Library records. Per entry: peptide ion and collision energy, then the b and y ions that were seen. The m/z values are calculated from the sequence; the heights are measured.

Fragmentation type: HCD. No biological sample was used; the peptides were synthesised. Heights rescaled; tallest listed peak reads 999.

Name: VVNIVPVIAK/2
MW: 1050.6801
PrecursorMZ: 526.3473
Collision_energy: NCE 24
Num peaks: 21
147.1128 7 y1
199.1441 455 b2
218.1499 15 y2
264.1812 2 y5²⁺
313.1870 234 b3
313.7154 1 y6²⁺
331.2340 14 y3
370.2574 4 y7²⁺
426.2711 117 b4
427.2789 103 y8²⁺
430.3024 3 y4
476.8131 73 y9²⁺
525.3395 38 b5
527.3552 308 y5
622.3923 2 b6
626.4236 459 y6
721.4607 1 b7
739.5076 193 y7
834.5447 3 b8
853.5505 999 y8
952.6190 35 y9

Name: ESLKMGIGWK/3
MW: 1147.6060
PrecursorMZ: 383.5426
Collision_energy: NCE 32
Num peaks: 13
147.1128 905 y1
195.6104 29 y3²⁺
217.0819 106 b2
330.1660 40 b3
333.1921 241 y2
390.2136 999 y3
410.2309 118 y7²⁺
466.7729 17 y8²⁺
503.2976 133 y4
510.2890 21 y9²⁺
560.3191 382 y5
691.3596 297 y6
819.4545 69 y7

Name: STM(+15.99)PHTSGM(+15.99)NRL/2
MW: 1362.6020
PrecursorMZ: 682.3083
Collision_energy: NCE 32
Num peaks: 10
336.1224 87 b3
466.2244 311 y8²⁺
514.7507 999 y9²⁺
570.2341 124 b5
588.2684 161 y10²⁺
606.3028 70 y5
693.3348 326 y6
794.3825 579 y7
931.4414 176 y8
1028.4941 809 y9

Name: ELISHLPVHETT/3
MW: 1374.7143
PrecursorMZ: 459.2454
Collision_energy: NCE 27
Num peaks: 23
120.0655 224 y1
221.1132 101 y2
243.1339 61 b2
342.1716 61 y6²⁺
350.1558 51 y3
398.7136 38 y7²⁺
443.2500 30 b4
467.2431 266 y8²⁺
487.2147 177 y4
510.7591 999 y9²⁺
513.7902 33 b9²⁺
567.3011 619 y10²⁺
578.3115 10 b10²⁺
580.3090 30 b5
586.2831 39 y5
623.8431 30 y11²⁺
628.8353 28 b11²⁺
683.3359 572 y6
693.3930 13 b6
796.4199 243 y7
889.5142 11 b8
933.4789 21 y8
1020.5109 14 y9

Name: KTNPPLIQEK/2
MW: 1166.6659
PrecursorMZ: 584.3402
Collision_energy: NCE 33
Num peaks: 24
147.1128 103 y1
230.1499 80 b2
269.6528 7 b5²⁺
276.1554 93 y2
344.1928 91 b3
364.2211 37 y6²⁺
382.7369 11 b7²⁺
404.2140 105 y3
412.7475 174 y7²⁺
441.2456 20 b4
469.7689 8 y8²⁺
511.2875 6 b9²⁺
517.2980 112 y4
520.2928 4 y9²⁺
538.2984 5 b5
630.3821 40 y5
651.3824 112 b6
727.4349 286 y6
764.4665 111 b7
824.4876 999 y7
892.5251 44 b8
938.5306 194 y8
1021.5677 45 b9
1039.5782 167 y9

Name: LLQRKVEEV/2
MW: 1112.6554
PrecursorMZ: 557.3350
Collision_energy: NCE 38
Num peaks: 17
118.0863 518 y1
227.1754 350 b2
247.1288 58 y2
369.7529 195 b6²⁺
434.2742 305 b7²⁺
444.2509 61 y7²⁺
498.7955 230 b8²⁺
500.7929 252 y8²⁺
511.3351 234 b4
603.3348 65 y5
639.4301 852 b5
738.4985 453 b6
759.4359 243 y6
867.5411 508 b7
887.4945 999 y7
996.5837 163 b8
1000.5786 502 y8

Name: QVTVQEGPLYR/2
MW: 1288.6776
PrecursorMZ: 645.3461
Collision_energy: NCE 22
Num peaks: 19
175.1190 150 y1
228.1343 579 b2
329.1819 199 b3
338.1823 214 y2
428.2504 171 b4
431.7245 172 y7²⁺
481.2587 113 y8²⁺
531.7825 155 y9²⁺
548.3191 247 y4
556.3090 74 b5
605.3406 852 y5
685.3515 96 b6
734.3832 673 y6
742.3730 44 b7
862.4418 999 y7
952.5098 29 b9
961.5101 289 y8
1062.5579 972 y9
1115.5731 38 b10

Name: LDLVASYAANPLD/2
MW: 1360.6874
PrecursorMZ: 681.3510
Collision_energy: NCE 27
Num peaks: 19
134.0448 33 y1
229.1183 117 b2
247.1288 84 y2
342.2024 376 b3
344.1816 999 y3
441.2708 171 b4
458.2245 181 y4
512.3079 114 b5
529.2617 34 y5
599.3399 79 b6
600.2988 143 y6
762.4033 90 b7
763.3621 72 y7
833.4404 100 b8
850.3941 53 y8
904.4775 130 b9
921.4312 42 y9
1018.5204 386 b10
1115.5731 23 b11